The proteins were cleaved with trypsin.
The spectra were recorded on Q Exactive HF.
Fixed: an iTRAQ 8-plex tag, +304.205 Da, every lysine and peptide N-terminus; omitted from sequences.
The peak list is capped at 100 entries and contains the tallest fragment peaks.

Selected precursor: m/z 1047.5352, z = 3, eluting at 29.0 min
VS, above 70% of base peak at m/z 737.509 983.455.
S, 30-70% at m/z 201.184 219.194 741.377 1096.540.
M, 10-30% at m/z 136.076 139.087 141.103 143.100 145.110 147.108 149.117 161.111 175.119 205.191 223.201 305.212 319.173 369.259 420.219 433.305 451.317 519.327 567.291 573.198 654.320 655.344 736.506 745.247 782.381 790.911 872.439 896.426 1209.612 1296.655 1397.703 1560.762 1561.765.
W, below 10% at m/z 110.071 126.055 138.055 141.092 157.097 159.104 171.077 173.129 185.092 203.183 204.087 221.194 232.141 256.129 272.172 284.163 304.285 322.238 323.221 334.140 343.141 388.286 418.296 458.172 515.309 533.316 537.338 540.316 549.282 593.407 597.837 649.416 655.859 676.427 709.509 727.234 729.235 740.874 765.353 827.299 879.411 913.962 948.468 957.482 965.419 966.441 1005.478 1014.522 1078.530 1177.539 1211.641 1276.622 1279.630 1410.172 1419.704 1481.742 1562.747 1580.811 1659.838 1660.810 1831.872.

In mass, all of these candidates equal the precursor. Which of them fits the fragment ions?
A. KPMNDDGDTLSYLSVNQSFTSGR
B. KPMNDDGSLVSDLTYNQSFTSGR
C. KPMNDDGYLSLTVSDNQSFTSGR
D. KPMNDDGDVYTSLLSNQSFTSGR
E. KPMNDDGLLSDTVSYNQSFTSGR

It's D: KPMNDDGDVYTSLLSNQSFTSGR. Matched b and y ions per candidate: 16 for A, 13 for B, 13 for C, 25 for D and 13 for E.

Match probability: 0.90
Peak annotations: 175.119 is y(1)+, 232.141 is y(2)+, 319.173 is y(3)+, 420.219 is y(4)+, 567.291 is y(5)+, 654.320 is y(6)+, 782.381 is y(7)+, 896.426 is y(8)+, 983.455 is y(9)+, 1096.540 is y(10)+, 1209.612 is y(11)+, 1296.655 is y(12)+, 1397.703 is y(13)+, 1560.762 is y(14)+, 1659.838 is y(15)+, 1831.872 is y(17)+, 737.509 is b(1)+, 369.259 is b(1)++, 597.837 is b(5)++, 655.344 is b(6)++, 1481.742 is b(8)+, 741.377 is b(8)++, 1580.811 is b(9)+, 790.911 is b(9)++, 872.439 is b(10)++, 549.282 is y(5)-H2O+, 765.353 is y(7)-NH3+, 879.411 is y(8)-NH3+, 966.441 is y(9)-NH3+, 1078.530 is y(10)-H2O+, 1279.630 is y(12)-NH3+, 913.962 is b(11)-H2O++, 957.482 is b(12)-H2O++, 1014.522 is b(13)-NH3++, 709.509 is a(1)+, 343.141 is internal PMN, 458.172 is internal PMND, 573.198 is internal PMNDD, 136.076 is Imm-Y, 305.212 is tag ion, 1561.765 is y(14)+ 13C